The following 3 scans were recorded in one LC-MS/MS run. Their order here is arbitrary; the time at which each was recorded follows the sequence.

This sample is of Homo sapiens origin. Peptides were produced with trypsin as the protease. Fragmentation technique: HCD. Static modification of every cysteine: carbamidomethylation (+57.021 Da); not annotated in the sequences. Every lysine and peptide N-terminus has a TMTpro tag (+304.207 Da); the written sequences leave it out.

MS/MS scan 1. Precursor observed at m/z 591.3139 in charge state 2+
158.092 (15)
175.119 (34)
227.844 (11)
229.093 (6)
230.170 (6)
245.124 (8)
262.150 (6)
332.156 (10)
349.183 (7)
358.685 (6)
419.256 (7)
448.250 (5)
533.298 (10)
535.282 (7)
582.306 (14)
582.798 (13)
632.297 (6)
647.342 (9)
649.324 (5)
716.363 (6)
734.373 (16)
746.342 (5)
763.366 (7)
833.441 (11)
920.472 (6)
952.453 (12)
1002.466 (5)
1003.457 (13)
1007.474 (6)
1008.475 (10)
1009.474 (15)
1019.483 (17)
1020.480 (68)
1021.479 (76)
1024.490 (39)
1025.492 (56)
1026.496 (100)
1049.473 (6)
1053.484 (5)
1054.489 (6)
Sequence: NNNSVSSR, 99%
Peak assignments:
* 175.119 = y1
* 734.373 = b4
* 158.092 = y1-NH3
* 582.306 = precursor-H2O^2
* 582.798 = precursor-NH3^2
* 833.441 = b5
* 332.156 = y3-NH3
* 533.298 = b2
* 647.342 = b3
* 245.124 = y2-NH3
* 535.282 = y5
* 763.366 = y7
* 419.256 = b1
* 349.183 = y3
* 716.363 = b4-H2O
* 262.150 = y2
* 632.297 = y6-NH3
* 920.472 = b6
* 649.324 = y6
* 448.250 = y4
* 746.342 = y7-NH3
RT (min): 56.7

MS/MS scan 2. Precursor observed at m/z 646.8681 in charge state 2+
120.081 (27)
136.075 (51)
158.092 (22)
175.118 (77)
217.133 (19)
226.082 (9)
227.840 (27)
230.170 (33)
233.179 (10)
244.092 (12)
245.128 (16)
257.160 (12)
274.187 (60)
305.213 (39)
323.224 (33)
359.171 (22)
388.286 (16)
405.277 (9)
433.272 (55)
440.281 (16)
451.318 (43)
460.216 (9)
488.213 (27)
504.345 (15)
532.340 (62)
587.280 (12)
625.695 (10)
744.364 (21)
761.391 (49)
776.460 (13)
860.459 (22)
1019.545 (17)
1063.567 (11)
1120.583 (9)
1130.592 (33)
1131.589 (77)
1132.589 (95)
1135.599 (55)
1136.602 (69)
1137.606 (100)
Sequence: QVPFNEVR, 99%
Peak assignments:
* 175.118 = y1
* 532.340 = b2
* 274.187 = y2
* 433.272 = b1
* 761.391 = y6
* 305.213 = cleaved tag
* 120.081 = imm F
* 488.213 = internal PFNE
* 359.171 = internal PFN
* 860.459 = y7
* 158.092 = y1-NH3
* 744.364 = y6-NH3
* 1019.545 = b6
* 504.345 = a2
* 776.460 = b4
* 257.160 = y2-NH3
* 587.280 = internal PFNEV
* 405.277 = a1
RT (min): 119.9

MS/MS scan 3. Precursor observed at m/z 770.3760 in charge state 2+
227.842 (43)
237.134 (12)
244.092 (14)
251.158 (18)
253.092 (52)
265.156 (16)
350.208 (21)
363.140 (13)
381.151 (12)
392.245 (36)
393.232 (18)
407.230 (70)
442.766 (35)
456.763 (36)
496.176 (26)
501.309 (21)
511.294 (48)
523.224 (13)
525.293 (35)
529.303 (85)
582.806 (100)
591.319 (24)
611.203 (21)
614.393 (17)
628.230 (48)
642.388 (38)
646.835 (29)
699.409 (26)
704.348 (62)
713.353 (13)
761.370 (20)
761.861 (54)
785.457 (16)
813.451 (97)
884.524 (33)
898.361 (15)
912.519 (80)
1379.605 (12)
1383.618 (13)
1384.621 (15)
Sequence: SHLGNVHDQDN, 99%
Peak assignments:
* 582.806 = b8^2
* 813.451 = b5
* 529.303 = b2
* 912.519 = b6
* 407.230 = b5^2
* 704.348 = b10^2
* 761.861 = precursor-NH3^2
* 253.092 = internal HD
* 628.230 = y5
* 511.294 = b2-H2O
* 642.388 = b3
* 392.245 = b1
* 456.763 = b6^2
* 525.293 = b7^2
* 884.524 = a6
* 646.835 = b9^2
* 699.409 = b4
* 496.176 = internal HDQD
* 611.203 = y5-NH3
* 501.309 = a2
* 761.370 = precursor-H2O^2
* 614.393 = a3
* 785.457 = a5
* 898.361 = y8
* 244.092 = internal DQ
* 381.151 = internal HDQ
* 237.134 = internal VH
RT (min): 68.0